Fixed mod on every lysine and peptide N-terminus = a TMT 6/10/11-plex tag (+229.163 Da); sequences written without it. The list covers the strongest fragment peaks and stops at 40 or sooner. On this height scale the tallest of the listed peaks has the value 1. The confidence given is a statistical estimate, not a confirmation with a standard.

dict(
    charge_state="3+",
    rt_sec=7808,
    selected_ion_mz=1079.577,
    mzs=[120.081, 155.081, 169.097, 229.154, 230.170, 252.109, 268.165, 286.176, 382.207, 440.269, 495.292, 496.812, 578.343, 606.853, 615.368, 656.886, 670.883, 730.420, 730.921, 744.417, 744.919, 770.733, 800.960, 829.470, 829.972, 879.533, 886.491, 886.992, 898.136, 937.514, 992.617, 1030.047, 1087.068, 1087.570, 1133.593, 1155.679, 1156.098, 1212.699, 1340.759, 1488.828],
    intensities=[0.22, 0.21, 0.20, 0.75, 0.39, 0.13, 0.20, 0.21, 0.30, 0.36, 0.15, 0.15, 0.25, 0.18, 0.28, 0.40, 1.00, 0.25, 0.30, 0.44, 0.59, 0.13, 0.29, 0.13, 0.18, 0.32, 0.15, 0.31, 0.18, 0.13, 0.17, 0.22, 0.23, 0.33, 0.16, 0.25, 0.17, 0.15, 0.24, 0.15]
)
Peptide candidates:
1. YKELYGQFLGNTADNHPAVNLFGPL	very high, 99%
Modifications: only the fixed ones
Theoretical neutral mass: 3235.7072 Da
Backbone bonds with an ion: 13 of 24
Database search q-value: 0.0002
From protein: GH15296p (Scp1, Q8MSI2)
Location: 165-189
Taxon: Drosophila melanogaster
Measured neutral mass: 3235.709 Da
Residues whose order the peaks leave open: Y1-E3, T12-D14, H16-F22, P24-L25
Interpreted peaks:
  120.081 Imm-F
  155.081 GP internal
  169.097 PA internal
  229.154 y2
  230.170 cleaved tag
  252.109 NH internal
  268.165 y3-H2O
  286.176 y3
  382.207 PAVN internal
  440.269 b3++
  495.292 PAVNL internal
  496.812 b4++
  578.343 b5++
  606.853 b6++
  670.883 b7++
  744.417 b8++
  744.919 b8++ isotope
  800.960 b9++
  829.470 b10++
  829.972 b10++ isotope
  879.533 b3
  886.491 b11++
  886.992 b11++ isotope
  992.617 b4
  1030.047 b14++
  1087.068 b15++
  1087.570 b15++ isotope
  1155.679 b5
  1212.699 b6
  1340.759 b7

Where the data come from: Organism of origin: Drosophila melanogaster. Sample details: run type: fraction series; strain: w1118; material: thorax (skeletal muscle), male; mixed conditions: age 1 week and 8 weeks; fraction: 10. Proteolytic enzyme: trypsin. Tandem mass spectra were obtained on Orbitrap Fusion by means of HCD fragmentation.